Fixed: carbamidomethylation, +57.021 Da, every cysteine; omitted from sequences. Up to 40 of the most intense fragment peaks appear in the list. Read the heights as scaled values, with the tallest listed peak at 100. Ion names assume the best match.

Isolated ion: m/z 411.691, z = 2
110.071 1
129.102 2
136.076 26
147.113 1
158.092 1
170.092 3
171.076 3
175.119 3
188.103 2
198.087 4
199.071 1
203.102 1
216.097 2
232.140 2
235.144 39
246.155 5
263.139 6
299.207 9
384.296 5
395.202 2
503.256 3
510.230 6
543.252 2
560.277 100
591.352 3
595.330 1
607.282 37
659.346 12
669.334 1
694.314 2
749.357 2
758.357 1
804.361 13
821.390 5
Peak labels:
175.119: y1+
232.140: y2+
395.202: y3+
510.230: y4+
607.282: y5+
694.314: y6+
216.097: b2+
158.092: y1-NH3+
198.087: b2-H2O+
199.071: b2-NH3+
188.103: a2+
136.076: Y immonium
Putative peptide: QSPS(fo)YGR, probability 90%
Bond coverage: 6 of 6
Taxon: Homo sapiens
Order not shown by the fragments: none

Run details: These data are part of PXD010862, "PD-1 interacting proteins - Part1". The biological source of the sample is Mus musculus. Recorded for this sample: material: CD4+ effector T cells; extract: Strep-Tactin affinity purification of PD-1 complexes. Digestion: trypsin. Analysis was carried out on Orbitrap Fusion Lumos. Charge deconvolution was applied to those fragments whose charge was readable.